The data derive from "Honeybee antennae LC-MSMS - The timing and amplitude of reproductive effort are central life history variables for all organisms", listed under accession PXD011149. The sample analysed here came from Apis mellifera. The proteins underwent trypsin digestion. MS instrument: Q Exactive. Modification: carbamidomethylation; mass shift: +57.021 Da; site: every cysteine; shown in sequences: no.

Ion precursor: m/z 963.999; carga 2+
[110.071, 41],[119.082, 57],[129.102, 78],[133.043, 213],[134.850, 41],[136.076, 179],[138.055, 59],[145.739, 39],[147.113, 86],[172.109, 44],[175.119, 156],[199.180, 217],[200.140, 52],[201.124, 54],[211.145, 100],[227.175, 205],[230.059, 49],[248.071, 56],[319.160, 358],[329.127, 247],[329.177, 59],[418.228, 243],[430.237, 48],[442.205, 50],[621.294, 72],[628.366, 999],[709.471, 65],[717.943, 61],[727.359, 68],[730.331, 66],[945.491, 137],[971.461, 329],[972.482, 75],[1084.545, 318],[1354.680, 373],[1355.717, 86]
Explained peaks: 129.102 = y1-H2O, 133.043 = immonium C(cam), 147.113 = y1, 199.180 = a2, 211.145 = internal PI, 227.175 = b2, 230.059 = internal CS-H2O, 248.071 = internal CS, 319.160 = y3, 418.228 = y4, 628.366 = y6, 971.461 = y9, 1084.545 = y10, 1354.680 = y13
Best candidate: LICSVGNVINNDPIVGDK
Est. probability: 0.90
Mods: only the fixed ones
Molecular formula: C82H139N23O28S
Protein match: Alpha-1,4 glucan phosphorylase (409267, A0A7M7GQ45)
Protein positions: 623-640
Protein's organism: Apis mellifera
Neutral mass: 1925.983 Da
Order not fixed by the main ion series: C3-V5, G6-V8, N10-D12, P13-I14, G16-D17